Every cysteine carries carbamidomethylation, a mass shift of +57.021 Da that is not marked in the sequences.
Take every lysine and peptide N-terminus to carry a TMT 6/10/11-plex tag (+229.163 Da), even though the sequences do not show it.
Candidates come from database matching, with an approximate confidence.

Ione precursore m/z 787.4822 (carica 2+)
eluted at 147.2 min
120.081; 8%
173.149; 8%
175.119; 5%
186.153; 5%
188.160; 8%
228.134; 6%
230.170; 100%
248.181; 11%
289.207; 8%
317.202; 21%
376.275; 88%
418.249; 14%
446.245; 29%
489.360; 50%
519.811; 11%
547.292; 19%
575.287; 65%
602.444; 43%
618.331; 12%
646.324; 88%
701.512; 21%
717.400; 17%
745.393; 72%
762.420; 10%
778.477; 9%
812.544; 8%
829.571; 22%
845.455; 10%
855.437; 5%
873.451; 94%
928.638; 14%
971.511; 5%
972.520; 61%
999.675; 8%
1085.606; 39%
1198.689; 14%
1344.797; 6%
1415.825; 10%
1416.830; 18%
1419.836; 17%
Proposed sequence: SEEAVQVLIK (prob. 60%); or SEEAVQVLLK (prob. 40%)
The I/L forms fit the peaks equally well.
Fragment assignments, taking the likeliest candidate: 228.134: int VQ | 230.170: tag ion | 289.207: a1 | 317.202: b1 | 376.275: y1 | 418.249: a2 | 446.245: b2 | 489.360: y2 | 547.292: a3 | 575.287: b3 | 602.444: y3 | 618.331: a4 | 646.324: b4 | 701.512: y4 | 717.400: a5 | 745.393: b5 | 778.477: parent-18^2+ | 812.544: y5-17 | 829.571: y5 | 845.455: a6 | 855.437: b6-18 | 873.451: b6 | 928.638: y6 | 972.520: b7 | 999.675: y7 | 1085.606: b8 | 1198.689: b9

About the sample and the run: The biological material was derived from Homo sapiens. The sample: material: lung tissue; clinical group: never-smoker lung adenocarcinoma without EGFR or ALK alteration; extract: tryptic peptides, high-pH reversed-phase fraction, global proteome; fraction: 16. The digestion used trypsin. Peptides were fragmented with HCD and the spectra were recorded on Q Exactive.